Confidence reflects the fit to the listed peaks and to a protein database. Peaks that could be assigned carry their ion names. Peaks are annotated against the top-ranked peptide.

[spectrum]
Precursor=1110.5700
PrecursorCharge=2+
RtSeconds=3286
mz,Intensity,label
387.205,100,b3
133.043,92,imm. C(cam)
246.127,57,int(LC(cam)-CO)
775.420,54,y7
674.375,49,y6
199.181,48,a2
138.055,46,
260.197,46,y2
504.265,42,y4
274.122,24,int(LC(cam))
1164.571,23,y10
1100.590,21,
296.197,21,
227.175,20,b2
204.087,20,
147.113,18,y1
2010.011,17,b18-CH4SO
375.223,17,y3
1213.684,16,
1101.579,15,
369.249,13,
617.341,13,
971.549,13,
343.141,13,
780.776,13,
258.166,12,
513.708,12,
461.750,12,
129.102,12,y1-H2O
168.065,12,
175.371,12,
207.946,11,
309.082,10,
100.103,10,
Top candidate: ILC(cam)LSNNQIEM(ox)ITGLEDLK (confidence 0.99)
Molecular formula: C94H162N24O33S2
Precursor mass error: +3.5 ppm
Matched intensity: 68%
From protein: Leucine-rich repeat and guanylate kinase domain-containing protein (LRGUK, Q96M69)
Location: 262-280
Precursor neutral mass: 2219.125 Da
Order taken from the database: L4-I9, E10-I12, G14-L15

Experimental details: This one is from Homo sapiens. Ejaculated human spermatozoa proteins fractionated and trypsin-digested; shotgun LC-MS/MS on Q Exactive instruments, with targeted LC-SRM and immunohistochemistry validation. Conditions of this sample: material: ejaculated spermatozoa. Proteins were cut into peptides with trypsin. Peptides were fragmented with HCD.